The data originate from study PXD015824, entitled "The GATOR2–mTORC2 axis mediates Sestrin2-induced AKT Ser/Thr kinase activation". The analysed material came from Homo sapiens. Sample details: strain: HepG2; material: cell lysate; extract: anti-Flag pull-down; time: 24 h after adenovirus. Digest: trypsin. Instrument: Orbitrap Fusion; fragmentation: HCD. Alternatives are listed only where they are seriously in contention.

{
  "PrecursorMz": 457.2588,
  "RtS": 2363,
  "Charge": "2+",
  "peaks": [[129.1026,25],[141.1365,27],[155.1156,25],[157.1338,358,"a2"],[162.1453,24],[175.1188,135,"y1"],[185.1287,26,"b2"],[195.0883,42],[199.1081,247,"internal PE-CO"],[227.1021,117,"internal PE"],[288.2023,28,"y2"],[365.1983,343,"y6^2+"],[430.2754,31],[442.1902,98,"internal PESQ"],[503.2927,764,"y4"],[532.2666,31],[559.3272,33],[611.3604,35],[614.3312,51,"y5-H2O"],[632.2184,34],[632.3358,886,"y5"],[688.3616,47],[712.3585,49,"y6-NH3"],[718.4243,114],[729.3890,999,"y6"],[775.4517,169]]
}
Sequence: AIPESQIR (almost certain)
PTMs: none; Elemental formula: C39H68N12O13; Calculated monoisotopic mass: 912.5029 Da; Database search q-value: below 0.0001; Taxon: Homo sapiens; Order not shown by the fragments: A1-I2, S5-Q6